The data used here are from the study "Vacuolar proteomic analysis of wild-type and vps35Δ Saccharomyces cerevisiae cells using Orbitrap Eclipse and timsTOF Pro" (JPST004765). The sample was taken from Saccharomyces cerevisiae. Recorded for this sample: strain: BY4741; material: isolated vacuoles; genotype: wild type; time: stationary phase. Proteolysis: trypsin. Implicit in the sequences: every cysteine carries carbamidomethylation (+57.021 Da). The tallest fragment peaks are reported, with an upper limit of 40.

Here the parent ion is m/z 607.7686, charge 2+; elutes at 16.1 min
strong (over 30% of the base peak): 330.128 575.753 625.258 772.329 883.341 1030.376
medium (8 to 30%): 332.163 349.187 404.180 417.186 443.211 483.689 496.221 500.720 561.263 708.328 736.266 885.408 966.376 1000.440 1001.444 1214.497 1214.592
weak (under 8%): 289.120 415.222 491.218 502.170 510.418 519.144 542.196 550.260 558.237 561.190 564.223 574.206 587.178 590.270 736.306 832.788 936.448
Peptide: DVDLFEM[Oxidation]SSR 99%
Modifications: oxidation on M7 | Chemical formula: C50H79N13O20S | Calculated monoisotopic mass: 1213.5285 Da | Share of listed intensity explained: 38% | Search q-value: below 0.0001 | Source protein: Serine/threonine-protein kinase TOR1 (TOR1, P35169) | Location: 1104-1113 | Observed mass: 1213.523 Da | Order taken from the database: S8-R10
Marked peaks: y3 349.187, y4 496.221, y5 625.258, y6 772.329, y7 885.408, y8 1000.440, y8(2+) 500.720, y9(2+) 550.260, b3 330.128, b4 443.211, y5-CH4SO 561.263, y6-CH4SO 708.328